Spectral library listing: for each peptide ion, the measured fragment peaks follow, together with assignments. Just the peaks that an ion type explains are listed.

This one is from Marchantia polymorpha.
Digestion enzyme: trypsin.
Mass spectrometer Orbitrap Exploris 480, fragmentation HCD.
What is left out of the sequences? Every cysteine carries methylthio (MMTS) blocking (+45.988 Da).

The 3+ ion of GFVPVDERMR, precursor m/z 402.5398
120.081	36 imm F;
157.108	1 y(1)-H2O;
158.092	1 y(1)-NH3;
169.133	19 VP-CO internal;
175.119	14 y(1);
177.102	57 a(2);
197.128	6 VP internal;
205.097	25 b(2);
231.633	6 y(3)²⁺;
287.150	3 y(4)-H2O²⁺;
287.642	2 y(4)-NH3²⁺;
296.155	44 y(4)²⁺;
301.488	7 y(7)³⁺;
304.164	1 b(3);
306.159	3 y(2);
312.155	5 PVD internal;
345.154	2 y(5)-NH3²⁺;
353.668	7 y(5)²⁺;
442.724	2 y(7)-H2O²⁺;
443.216	9 y(7)-NH3²⁺;
445.232	2 y(3)-NH3;
451.728	100 y(7)²⁺;
462.258	2 y(3);
492.751	2 y(8)-NH3²⁺;
501.262	22 y(8)²⁺;
574.274	5 y(4)-NH3;
591.305	3 y(4);
597.297	2 b(6)-H2O;
688.320	1 y(5)-H2O;
689.302	14 y(5)-NH3;
706.331	5 y(5);
728.341	1 PVDERM internal;
787.388	1 y(6)-H2O;
788.371	9 y(6)-NH3;
805.396	4 y(6);
885.421	2 y(7)-NH3;
902.449	1 y(7)
ID confidence: 99%